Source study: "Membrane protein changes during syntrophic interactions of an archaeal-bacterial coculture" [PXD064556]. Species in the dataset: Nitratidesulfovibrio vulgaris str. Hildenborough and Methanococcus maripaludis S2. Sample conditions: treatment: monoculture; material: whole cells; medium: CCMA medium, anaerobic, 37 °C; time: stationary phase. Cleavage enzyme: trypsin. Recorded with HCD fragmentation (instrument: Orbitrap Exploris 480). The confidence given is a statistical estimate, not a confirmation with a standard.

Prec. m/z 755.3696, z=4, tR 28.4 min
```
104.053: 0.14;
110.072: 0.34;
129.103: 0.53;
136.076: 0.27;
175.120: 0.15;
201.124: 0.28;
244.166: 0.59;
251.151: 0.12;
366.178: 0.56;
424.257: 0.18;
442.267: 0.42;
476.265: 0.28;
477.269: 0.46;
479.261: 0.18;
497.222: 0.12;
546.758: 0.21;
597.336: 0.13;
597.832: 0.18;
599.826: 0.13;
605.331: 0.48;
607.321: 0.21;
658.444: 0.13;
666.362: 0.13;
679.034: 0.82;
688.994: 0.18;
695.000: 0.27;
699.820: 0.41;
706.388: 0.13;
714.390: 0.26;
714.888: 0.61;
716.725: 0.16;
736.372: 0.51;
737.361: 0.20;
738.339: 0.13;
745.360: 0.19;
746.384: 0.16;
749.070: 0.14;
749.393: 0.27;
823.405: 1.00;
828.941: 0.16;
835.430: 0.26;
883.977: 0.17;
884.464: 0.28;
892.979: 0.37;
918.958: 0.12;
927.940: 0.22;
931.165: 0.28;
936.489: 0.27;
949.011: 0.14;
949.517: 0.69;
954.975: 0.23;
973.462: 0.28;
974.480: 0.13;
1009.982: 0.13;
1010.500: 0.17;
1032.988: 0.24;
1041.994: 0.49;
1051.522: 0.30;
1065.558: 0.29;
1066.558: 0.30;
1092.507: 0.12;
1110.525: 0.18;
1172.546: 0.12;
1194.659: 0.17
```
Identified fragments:
* 244.166 = y2 +PK
* 442.267 = y4 +PT
* 605.331 = y5 +Y
* 736.372 = y6 +M
* 823.405 = y7 +S
* 936.489 = y8 +L
* 1051.522 = y9 +D
* 954.975 = y17++
* 1110.525 = b9
* 927.940 = b16++
* 1041.994 = b18++ +ID
* 695.000 = b18+++
* 129.103 = y1-H2O
* 424.257 = y4-H2O
* 497.222 = b8-H2O++
* 1092.507 = b9-H2O
* 546.758 = b9-H2O++
* 1032.988 = b18-H2O++
* 104.053 = imm. M
* 136.076 = imm. Y
Ranked matches:
* EM[Oxidation]AEKYKDVPAKFGEDIDLSMYPTPK, probability 90%
Modifications: oxidation on M2
Theoretical neutral mass: 3017.4402 Da
Intensity explained: 38%
Bond coverage: 9 of 25
Observed mass: 3017.449 Da